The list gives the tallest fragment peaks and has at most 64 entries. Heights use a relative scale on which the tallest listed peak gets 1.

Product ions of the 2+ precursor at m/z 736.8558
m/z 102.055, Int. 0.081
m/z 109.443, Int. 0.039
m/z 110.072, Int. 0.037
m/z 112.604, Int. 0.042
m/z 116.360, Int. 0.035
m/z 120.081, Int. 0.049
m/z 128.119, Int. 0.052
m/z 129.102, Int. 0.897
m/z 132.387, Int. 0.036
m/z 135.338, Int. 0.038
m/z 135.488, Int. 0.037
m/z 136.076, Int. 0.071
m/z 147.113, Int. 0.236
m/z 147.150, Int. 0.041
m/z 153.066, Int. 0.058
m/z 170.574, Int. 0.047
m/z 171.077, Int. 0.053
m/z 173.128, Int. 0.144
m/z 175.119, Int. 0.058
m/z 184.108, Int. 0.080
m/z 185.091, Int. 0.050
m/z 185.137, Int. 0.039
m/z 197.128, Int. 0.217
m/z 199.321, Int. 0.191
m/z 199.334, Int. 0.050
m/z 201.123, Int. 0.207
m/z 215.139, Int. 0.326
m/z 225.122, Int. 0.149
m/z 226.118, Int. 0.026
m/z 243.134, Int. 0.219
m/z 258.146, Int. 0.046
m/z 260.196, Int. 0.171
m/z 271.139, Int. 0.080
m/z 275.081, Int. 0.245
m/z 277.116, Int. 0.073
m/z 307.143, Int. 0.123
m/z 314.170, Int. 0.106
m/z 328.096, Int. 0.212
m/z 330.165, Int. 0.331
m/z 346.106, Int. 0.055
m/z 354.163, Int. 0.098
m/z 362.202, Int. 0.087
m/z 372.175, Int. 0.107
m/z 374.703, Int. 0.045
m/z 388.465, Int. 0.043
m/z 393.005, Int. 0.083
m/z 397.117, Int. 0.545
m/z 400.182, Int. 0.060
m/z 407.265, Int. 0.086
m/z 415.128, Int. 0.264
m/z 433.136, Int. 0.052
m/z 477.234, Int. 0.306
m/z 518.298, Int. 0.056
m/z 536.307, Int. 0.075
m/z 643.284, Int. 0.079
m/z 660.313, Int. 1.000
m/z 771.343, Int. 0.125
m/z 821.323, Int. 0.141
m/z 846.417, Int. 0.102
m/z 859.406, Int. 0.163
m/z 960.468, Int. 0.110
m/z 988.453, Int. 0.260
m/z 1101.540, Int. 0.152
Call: ELELEAQPAANC[+57.0215]K
Probability correct: 99%
Next best: none close
Modified residues: carbamidomethylation on C12; Elemental formula: C61H101N17O23S; Share of listed intensity explained: 45%; Bonds covered: 7 of 12; Source protein: Bicaudal D-like protein (G4V630); Position in protein: 395-407; Taxon: Schistosoma mansoni; Order taken from the database: E1-L2, A6-Q7, P8-N11
Fragment ions: 102.055 a1 | 129.102 y1-18 | 147.113 y1 | 215.139 a2 | 225.122 b2-18 | 243.134 b2 | 307.143 y2 | 314.170 LEA internal | 354.163 b3-18 | 372.175 b3 | 643.284 y6-17 | 660.313 y6 | 771.343 y7-17 | 859.406 y8 | 988.453 y9 | 1101.540 y10

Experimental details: The origin of the sample is Schistosoma mansoni. Sample details: material: esophageal fragment of adult worm; time: adult, 45 days after mouse infection. Cleavage enzyme: trypsin. Note that the instrument was Q Exactive HF.